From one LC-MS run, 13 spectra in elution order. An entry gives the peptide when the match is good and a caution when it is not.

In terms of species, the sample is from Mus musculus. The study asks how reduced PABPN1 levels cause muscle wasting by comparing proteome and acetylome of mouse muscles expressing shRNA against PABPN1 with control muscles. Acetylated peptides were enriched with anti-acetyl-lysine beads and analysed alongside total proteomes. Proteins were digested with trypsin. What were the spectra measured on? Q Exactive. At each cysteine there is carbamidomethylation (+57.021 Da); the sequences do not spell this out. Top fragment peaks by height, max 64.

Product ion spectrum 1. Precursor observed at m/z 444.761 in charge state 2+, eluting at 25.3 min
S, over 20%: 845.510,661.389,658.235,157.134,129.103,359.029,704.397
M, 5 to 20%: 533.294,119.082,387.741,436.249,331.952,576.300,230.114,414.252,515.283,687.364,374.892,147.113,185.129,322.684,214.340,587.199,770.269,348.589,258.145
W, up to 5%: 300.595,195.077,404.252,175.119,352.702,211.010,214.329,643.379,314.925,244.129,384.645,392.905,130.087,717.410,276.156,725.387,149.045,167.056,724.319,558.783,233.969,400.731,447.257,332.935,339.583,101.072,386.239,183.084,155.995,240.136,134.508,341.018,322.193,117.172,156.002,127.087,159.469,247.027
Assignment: [Acetyl]-ALKEKEK as its M+1 isotope
Confidence in the match: 0.70
Competing matches: ALK[Acetyl]EKEK as its M+1 isotope 0.15
Neutral mass: 887.507 Da (M+1 peak)
Fragment annotation under the best match:
ion	m/z
y_1	147.113
y_2	276.156
y_3	404.252
y_4	533.294
y_5	661.389
y_6++	387.741
y_1-H2O	129.103
y_1-NH3	130.087
y_2-H2O	258.145
y_3-H2O	386.239
y_4-H2O	515.283
y_5-H2O	643.379
y_5-H2O++	322.193
y_5-NH3++	322.684

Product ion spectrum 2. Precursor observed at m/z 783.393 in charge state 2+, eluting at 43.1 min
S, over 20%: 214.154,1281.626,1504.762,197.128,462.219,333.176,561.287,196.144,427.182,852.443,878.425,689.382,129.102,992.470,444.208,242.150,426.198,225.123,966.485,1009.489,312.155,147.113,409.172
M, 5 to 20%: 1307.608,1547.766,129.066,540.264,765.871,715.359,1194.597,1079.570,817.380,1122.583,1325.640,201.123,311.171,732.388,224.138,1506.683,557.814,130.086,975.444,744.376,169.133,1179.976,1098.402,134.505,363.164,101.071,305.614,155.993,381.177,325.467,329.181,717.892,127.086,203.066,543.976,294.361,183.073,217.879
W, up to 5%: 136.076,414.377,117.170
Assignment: QLSDLNYK[Carbamyl]VEGEK
Confidence in the match: 0.90
Backbone bonds with an ion: 9 of 12; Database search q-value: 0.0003; Neutral mass: 1564.771 Da
Fragment annotation:
ion	m/z
y_1	147.113
y_3	333.176
y_4	462.219
y_5	561.287
y_6	732.388
y_8	1009.489
y_9	1122.583
b_2	242.150
b_3	329.181
b_4	444.208
y_1-H2O	129.102
y_1-NH3	130.086
y_6-NH3	715.359
y_7-NH3	878.425
y_8-NH3	992.470
y_11-NH3	1307.608
b_2-H2O	224.138
b_2-NH3	225.123
b_3-H2O	311.171
b_3-NH3	312.155
b_4-H2O	426.198
b_4-NH3	427.182
b_5-NH3	540.264
b_7-NH3	817.380
a_1	101.071
a_2	214.154
int LS	201.123
int SD	203.066
imm Y	136.076

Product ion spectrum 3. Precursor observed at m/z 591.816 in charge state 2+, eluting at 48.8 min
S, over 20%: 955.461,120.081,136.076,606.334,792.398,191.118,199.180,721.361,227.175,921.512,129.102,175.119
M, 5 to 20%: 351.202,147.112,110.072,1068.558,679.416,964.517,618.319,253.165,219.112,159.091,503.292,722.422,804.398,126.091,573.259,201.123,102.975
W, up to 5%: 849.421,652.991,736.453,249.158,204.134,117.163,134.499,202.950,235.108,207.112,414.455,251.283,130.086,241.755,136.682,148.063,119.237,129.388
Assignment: ILYGDFK[Acetyl]QR as its M+1 isotope
Confidence in the match: 0.95
Backbone bonds with an ion: 3 of 8; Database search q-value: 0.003; Neutral mass: 1181.617 Da (M+1 peak)
Fragment annotation:
ion	m/z
y_1	175.119
y_6	792.398
y_7	955.461
b_2	227.175
a_2	199.180
imm F	120.081
imm K(ac)-NH3	126.091
imm Y	136.076

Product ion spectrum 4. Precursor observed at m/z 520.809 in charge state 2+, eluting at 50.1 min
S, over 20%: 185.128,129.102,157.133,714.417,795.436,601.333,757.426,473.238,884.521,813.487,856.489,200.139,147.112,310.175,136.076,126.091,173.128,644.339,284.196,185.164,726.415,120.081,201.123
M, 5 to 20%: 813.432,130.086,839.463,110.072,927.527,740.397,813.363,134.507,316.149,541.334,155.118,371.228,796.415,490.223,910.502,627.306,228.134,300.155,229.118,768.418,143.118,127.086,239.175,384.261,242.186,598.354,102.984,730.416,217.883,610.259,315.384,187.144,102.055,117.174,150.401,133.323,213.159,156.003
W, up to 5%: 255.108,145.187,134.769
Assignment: LAVLK[Carbamyl]YYK
Confidence in the match: 0.90
Backbone bonds with an ion: 7 of 7; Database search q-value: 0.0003; Protein: Ubiquitin-ribosomal protein eS31 fusion protein (Rps27a, P62983); Neutral mass: 1039.603 Da
Fragment annotation:
ion	m/z
y_1	147.112
y_2	310.175
y_3	473.238
y_4	644.339
y_5	757.426
y_6	856.489
y_7	927.527
b_2	185.128
b_3	284.196
y_1-H2O	129.102
y_1-NH3	130.086
y_4-NH3	627.306
y_5-NH3	740.397
y_6-NH3	839.463
y_7-NH3	910.502
b_6-NH3	714.417
a_2	157.133
int VL-CO	185.164
int VL	213.159
int VLK[Carbamyl]	384.261
imm Y	136.076

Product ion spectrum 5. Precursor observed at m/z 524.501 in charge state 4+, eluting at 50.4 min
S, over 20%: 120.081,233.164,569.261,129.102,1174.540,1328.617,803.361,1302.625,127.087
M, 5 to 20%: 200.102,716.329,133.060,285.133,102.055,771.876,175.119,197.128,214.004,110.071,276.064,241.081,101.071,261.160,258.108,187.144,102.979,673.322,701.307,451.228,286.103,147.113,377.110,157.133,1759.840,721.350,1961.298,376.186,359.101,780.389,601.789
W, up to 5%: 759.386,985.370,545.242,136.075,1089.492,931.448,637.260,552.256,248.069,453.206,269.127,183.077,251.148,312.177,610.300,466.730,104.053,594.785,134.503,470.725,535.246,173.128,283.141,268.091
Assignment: FIDCTLK[Acetyl]AGDKSFPCHR as its M+1 isotope
Confidence in the match: 0.99
Backbone bonds with an ion: 11 of 16; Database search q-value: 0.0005; Protein: Kelch-like protein 41 (Klhl41, A2AUC9); Neutral mass: 2093.975 Da (M+1 peak)
Fragment annotation:
ion	m/z
y_1	175.119
y_2	312.177
y_4	569.261
y_4++	285.133
y_5	716.329
y_6	803.361
y_7	931.448
y_9++	552.256
y_10	1174.540
b_2	261.160
b_3	376.186
b_5	637.260
a_2	233.164
int DC-CO	248.069
int DC	276.064
int DCT-H2O	359.101
int DCT	377.110
imm H	110.071
imm F	120.081

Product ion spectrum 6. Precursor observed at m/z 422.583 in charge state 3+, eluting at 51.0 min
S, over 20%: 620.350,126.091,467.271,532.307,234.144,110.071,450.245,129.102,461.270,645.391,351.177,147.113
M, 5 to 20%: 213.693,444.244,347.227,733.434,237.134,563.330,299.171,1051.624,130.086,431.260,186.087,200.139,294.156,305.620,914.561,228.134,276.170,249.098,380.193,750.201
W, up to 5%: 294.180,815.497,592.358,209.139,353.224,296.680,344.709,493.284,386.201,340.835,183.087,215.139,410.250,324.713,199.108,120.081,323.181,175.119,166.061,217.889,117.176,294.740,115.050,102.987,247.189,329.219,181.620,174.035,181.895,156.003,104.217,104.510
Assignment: GGVHVK[Acetyl]LANLSK as its M+1 isotope
Confidence in the match: 0.99
Backbone bonds with an ion: 10 of 11; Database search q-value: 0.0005; Protein: Creatine kinase M-type (Ckm, P07310); Neutral mass: 1264.727 Da (M+1 peak)
Fragment annotation:
ion	m/z
y_1	147.113
y_2	234.144
y_3	347.227
y_4	461.270
y_5	532.307
y_6	645.391
y_7	815.497
y_8	914.561
y_9	1051.624
b_2	115.050
b_4	351.177
b_5	450.245
b_6	620.350
b_7	733.434
y_1-H2O	129.102
y_1-NH3	130.086
y_3-H2O	329.219
y_4-NH3	444.244
a_4	323.181
a_6	592.358
int AN	186.087
int NL-CO	200.139
int VH-CO	209.139
int NL	228.134
int VH	237.134
int GVH	294.156
int LAN	299.171
int ANLS	386.201
imm H	110.071
imm K(ac)-NH3	126.091

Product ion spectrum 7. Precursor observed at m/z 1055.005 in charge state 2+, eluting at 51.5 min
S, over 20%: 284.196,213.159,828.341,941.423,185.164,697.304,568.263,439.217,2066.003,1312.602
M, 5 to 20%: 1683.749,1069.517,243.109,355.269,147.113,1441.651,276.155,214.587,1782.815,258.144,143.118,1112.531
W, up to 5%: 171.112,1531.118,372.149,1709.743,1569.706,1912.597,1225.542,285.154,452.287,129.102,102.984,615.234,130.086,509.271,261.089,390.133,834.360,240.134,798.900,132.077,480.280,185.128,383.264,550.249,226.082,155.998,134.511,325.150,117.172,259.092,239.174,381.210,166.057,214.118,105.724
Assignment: VLAVNQEN[Deamidated]EK[Acetyl]LMEEYEK
Confidence in the match: 0.55
Competing matches: VLAVN[Deamidated]QENEK[Acetyl]LMEEYEK 0.20; VLAVNQ[Deamidated]ENEK[Acetyl]LMEEYEK 0.10
Protein: Alpha-actinin-3 (Actn3, O88990); Neutral mass: 2107.995 Da
Fragment annotation under the best match:
ion	m/z
y_1	147.113
y_2	276.155
y_3	439.217
y_4	568.263
y_5	697.304
y_6	828.341
y_7	941.423
b_2	213.159
b_3	284.196
b_4	383.264
y_1-H2O	129.102
y_1-NH3	130.086
y_2-H2O	258.144
y_4-H2O	550.249
b_5-NH3	480.280
a_2	185.164
a_4	355.269
int AV	171.112
int LA	185.128
int VN	214.118
int NQ	243.109
int EE	259.092
int ME	261.089
int AVN	285.154
int NQE	372.149
int MEE	390.133
imm K(ac)	143.118

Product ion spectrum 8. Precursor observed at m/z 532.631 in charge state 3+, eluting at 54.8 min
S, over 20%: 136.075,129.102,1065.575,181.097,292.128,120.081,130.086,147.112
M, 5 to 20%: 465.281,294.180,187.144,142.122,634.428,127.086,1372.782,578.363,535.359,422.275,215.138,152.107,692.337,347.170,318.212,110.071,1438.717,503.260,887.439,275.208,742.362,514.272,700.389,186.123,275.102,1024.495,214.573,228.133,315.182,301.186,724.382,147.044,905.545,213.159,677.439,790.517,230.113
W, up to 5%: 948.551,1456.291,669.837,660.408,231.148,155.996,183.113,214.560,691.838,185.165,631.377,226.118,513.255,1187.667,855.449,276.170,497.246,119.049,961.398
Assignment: YQLDK[Acetyl]DGVVLFKK as its M+1 isotope
Confidence in the match: 0.99
Backbone bonds with an ion: 8 of 12; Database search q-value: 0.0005; Protein: Protein disulfide-isomerase (P4hb, P09103); Neutral mass: 1594.871 Da (M+1 peak)
Fragment annotation:
ion	m/z
y_1	147.112
y_2	275.208
y_3	422.275
y_4	535.359
y_5	634.428
y_7	790.517
y_8	905.545
b_2	292.128
y_1-H2O	129.102
y_1-NH3	130.086
b_2-NH3	275.102
imm F	120.081
imm Y	136.075

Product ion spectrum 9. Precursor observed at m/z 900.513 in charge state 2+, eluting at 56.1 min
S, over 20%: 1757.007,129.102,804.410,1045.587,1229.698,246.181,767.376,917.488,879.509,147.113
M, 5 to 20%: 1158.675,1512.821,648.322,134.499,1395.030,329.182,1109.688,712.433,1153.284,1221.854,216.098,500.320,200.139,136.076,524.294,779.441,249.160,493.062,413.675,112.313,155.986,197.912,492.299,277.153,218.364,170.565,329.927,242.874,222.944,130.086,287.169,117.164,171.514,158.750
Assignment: AK[Acetyl]SQIALKLGVTADDVK as its M+1 isotope
Confidence in the match: 0.99
Backbone bonds with an ion: 10 of 16; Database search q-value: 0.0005; Protein: Malate dehydrogenase, cytoplasmic (Mdh1, P14152); Neutral mass: 1799.011 Da (M+1 peak)
Fragment annotation:
ion	m/z
y_1	147.113
y_2	246.181
y_6	648.322
y_8	804.410
y_9	917.488
y_10	1045.587
y_11	1158.675
y_12	1229.698
y_15++	779.441
b_3	329.182
y_1-H2O	129.102
y_1-NH3	130.086

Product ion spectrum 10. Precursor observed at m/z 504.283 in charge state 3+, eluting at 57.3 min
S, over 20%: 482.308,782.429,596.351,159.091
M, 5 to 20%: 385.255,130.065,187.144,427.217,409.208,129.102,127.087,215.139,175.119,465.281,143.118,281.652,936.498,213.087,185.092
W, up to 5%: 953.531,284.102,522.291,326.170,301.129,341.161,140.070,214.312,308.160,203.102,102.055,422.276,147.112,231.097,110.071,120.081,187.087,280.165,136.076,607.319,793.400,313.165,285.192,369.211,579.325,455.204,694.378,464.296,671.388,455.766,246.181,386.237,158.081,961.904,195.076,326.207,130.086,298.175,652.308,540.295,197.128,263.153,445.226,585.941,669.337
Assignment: ETITLK[Acetyl]WNPPLR as its M+1 isotope
Confidence in the match: 0.99
Backbone bonds with an ion: 7 of 11; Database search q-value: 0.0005; Protein: Titin (Ttn, A2ASS6); Neutral mass: 1509.827 Da (M+1 peak)
Fragment annotation:
ion	m/z
y_1	175.119
y_3	385.255
y_4	482.308
y_5	596.351
y_6	782.429
b_2	231.097
b_4	445.226
y_4-H2O	464.296
y_4-NH3	465.281
y_5-NH3	579.325
b_2-H2O	213.087
b_3-H2O	326.170
b_4-H2O	427.217
a_1	102.055
a_2	203.102
int TI-CO	187.144
int TI-H2O	197.128
int TI	215.139
int WN	301.129
imm K(ac)	143.118
imm W	159.091

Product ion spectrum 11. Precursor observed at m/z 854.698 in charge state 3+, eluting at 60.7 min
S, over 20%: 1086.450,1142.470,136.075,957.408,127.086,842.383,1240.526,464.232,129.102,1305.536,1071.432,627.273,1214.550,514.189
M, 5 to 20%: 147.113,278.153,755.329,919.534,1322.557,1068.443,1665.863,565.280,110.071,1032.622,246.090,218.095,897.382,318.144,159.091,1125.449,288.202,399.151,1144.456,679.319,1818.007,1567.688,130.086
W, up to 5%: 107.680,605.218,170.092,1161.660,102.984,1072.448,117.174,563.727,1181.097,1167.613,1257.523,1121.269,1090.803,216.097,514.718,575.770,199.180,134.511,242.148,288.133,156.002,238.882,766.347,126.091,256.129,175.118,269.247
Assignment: NMMHIQSDNAYK[Acetyl]EDYNTWMK as its M+1 isotope
Confidence in the match: 0.99
Backbone bonds with an ion: 14 of 19; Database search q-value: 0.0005; Protein: Nebulin (Neb, A0A571BF58); Neutral mass: 2561.072 Da (M+1 peak)
Fragment annotation:
ion	m/z
y_1	147.113
y_2	278.153
y_3	464.232
y_4	565.280
y_5	679.319
y_6	842.383
y_8	1086.450
b_2	246.090
b_4	514.189
b_5	627.273
b_6	755.329
b_9	1071.432
b_10	1142.470
b_11	1305.536
y_1-H2O	129.102
y_1-NH3	130.086
y_8-H2O	1068.443
b_10-NH3	1125.449
a_2	218.095
int QS	216.097
int IQ	242.148
int TW	288.133
imm H	110.071
imm K(ac)-NH3	126.091
imm Y	136.075
imm W	159.091

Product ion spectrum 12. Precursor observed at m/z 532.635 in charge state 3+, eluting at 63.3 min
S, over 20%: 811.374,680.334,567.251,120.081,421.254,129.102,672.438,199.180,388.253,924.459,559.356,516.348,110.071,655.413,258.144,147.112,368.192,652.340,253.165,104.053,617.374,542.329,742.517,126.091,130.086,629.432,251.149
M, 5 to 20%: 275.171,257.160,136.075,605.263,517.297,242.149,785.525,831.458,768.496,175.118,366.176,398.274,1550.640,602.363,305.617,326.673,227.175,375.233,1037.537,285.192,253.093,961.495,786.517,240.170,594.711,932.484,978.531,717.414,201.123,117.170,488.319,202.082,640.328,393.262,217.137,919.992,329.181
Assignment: HLGLPVFNTVK[Acetyl]EAK as its M+1 isotope
Confidence in the match: 0.99
Backbone bonds with an ion: 7 of 13; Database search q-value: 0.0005; Protein: Succinate--CoA ligase [ADP/GDP-forming] subunit alpha, mitochondrial (Suclg1, Q9WUM5); Neutral mass: 1594.883 Da (M+1 peak)
Fragment annotation:
ion	m/z
y_1	147.112
y_4	517.297
y_6	717.414
y_7	831.458
y_8	978.531
b_2	251.149
b_4	421.254
b_6	617.374
y_1-H2O	129.102
y_1-NH3	130.086
y_2-NH3	201.123
y_3-H2O	329.181
y_8-NH3	961.495
a_4	393.262
imm H	110.071
imm F	120.081
imm K(ac)-NH3	126.091

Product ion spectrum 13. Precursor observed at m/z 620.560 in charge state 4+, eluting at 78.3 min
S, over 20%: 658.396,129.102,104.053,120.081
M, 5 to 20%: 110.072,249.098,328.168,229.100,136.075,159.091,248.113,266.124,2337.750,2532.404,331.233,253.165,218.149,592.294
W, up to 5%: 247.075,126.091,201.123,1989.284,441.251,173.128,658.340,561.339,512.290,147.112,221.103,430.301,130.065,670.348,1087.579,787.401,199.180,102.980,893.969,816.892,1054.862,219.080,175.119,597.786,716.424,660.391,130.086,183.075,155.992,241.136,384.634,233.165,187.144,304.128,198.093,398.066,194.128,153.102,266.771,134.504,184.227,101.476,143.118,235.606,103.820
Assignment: QHPNKFK[Acetyl]FSSLMDSMPMVLAK as its M+1 isotope
Confidence in the match: 0.45
Competing matches: QHPNK[Acetyl]FKFSSLMDSMPMVLAK as its M+1 isotope 0.30; QHPN[Deamidated]K[Acetyl]FKFSSLMDSMPMVLAK 0.15
Protein: Nebulin (Neb, A0A571BF58); Neutral mass: 2478.211 Da (M+1 peak)
Fragment annotation under the best match:
ion	m/z
y_1	147.112
y_2	218.149
y_3	331.233
y_4	430.301
y_5	561.339
y_6	658.396
b_2	266.124
y_1-H2O	129.102
y_1-NH3	130.086
y_2-NH3	201.123
b_2-H2O	248.113
b_2-NH3	249.098
b_11-NH3++	670.348
int SM	219.080
int MP	229.100
int MD	247.075
int PMV	328.168
int PMVL	441.251
int PMVLA	512.290
imm M	104.053
imm H	110.072
imm F	120.081
imm K(ac)-NH3	126.091
imm K(ac)	143.118